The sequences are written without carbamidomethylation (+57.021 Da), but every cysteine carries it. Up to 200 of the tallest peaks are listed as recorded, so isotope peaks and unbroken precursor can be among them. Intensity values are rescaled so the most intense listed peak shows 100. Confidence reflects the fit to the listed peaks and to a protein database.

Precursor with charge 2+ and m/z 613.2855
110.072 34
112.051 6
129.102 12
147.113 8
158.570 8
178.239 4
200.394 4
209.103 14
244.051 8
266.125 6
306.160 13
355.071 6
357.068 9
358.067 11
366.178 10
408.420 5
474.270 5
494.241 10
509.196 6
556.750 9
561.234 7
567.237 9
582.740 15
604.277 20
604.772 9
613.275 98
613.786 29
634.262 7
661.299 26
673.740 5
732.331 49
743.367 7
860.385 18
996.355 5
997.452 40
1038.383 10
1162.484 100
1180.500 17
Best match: LDHQAPEEMR
Reliability: confident, 99%
Molecular formula: C50H80N16O18S; Share of listed intensity explained: 35%; From protein: Xaa-Pro dipeptidase (pepQ, P21165); Protein's organism: Escherichia coli; Order not fixed by the main ion series: P6-E8, M9-R10
Ions assigned: 110.072: immonium H, 266.125: internal HQ, 306.160: y2, 366.178: b3, 494.241: b4, 556.750: y9^2, 604.277: p-H2O^2, 661.299: y5, 732.331: y6, 860.385: y7, 997.452: y8

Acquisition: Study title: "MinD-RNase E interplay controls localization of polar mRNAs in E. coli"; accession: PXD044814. The analysed material came from Escherichia coli. Experimental condition: strain: chi1488 (minicell-producing); material: minicells (cell poles); extract: anti-GFP pull-down of MS2-GFP-bound RNA, on-bead tryptic digest. Digestion of the proteins employed trypsin. MS/MS acquired on Q Exactive Plus. The software merged each recognised isotope cluster into one peak at charge 1.